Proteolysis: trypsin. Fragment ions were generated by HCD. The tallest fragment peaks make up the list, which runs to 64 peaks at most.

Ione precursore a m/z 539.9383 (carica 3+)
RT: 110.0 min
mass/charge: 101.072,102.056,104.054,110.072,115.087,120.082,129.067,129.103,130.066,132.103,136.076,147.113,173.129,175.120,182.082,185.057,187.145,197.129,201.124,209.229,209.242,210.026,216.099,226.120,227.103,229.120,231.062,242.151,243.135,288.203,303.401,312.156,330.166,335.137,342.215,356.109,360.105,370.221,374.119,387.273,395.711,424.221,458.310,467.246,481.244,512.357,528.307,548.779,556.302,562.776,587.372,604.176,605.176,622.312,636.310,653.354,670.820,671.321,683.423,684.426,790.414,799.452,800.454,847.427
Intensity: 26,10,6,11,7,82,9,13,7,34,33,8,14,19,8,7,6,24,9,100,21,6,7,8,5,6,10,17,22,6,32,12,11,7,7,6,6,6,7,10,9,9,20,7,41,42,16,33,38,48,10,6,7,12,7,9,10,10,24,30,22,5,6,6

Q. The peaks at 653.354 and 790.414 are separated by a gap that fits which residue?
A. Here the gap is 137.060, a match for histidine (H) with its residue mass of 137.059.

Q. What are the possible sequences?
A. RVNWPHGNYFSQI
Confidence in the match: confident, 99%

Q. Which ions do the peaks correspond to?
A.
immonium F 120.082
b9 2+ 562.776
b8 2+ 481.244
b4 556.302
y1 132.103
immonium Y 136.076
immonium Q 101.072
y2-NH3 243.135
b6 790.414
y2-H2O 242.151
a4 528.307
immonium H 110.072
y3-NH3 330.166
b11-H2O 2+ iso1 671.321
b11-H2O 2+ 670.820
b6 2+ 395.711
b5 653.354
b7 2+ 424.221
internal GNY 335.137
b10 2+ 636.310
b3 370.221

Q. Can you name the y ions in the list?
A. y1.

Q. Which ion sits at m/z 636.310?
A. It is b10 2+ at m/z 636.310: the first 10 residues (RVNWPHGNYF), charge 2+.